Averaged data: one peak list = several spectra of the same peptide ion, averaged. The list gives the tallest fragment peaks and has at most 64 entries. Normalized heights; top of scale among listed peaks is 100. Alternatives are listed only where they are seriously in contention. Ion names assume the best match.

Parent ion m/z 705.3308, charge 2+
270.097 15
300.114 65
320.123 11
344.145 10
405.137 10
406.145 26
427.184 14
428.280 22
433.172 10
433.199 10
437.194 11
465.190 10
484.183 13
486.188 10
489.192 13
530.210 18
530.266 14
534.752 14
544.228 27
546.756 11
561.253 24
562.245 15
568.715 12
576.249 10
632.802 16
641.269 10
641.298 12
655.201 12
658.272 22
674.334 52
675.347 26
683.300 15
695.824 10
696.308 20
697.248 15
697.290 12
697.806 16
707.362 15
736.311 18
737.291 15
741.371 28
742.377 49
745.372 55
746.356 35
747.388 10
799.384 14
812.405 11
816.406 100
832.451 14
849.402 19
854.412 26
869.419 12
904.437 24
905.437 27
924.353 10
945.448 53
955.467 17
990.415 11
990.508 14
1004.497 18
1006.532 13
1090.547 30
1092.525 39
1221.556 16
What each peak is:
b3-H2O	300.114
y4	433.199
a4	437.194
b4	465.190
y5-NH3	544.228
y10++	546.756
y5	561.253
y6	674.334
y6 iso1	675.347
precursor-H2O++	696.308
b7	736.311
y7	745.372
y8-NH3	799.384
y8	816.406
y9	945.448
y10	1092.525
y11	1221.556
Interpretation: STEFEAAIQNGDK (99%)
Modifications: none
Formula: C59H92N16O24
Residues the ladder does not order: S1-T2, N10-K13

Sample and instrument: Sample: Zea mays. The technique used to fragment the peptides was CID.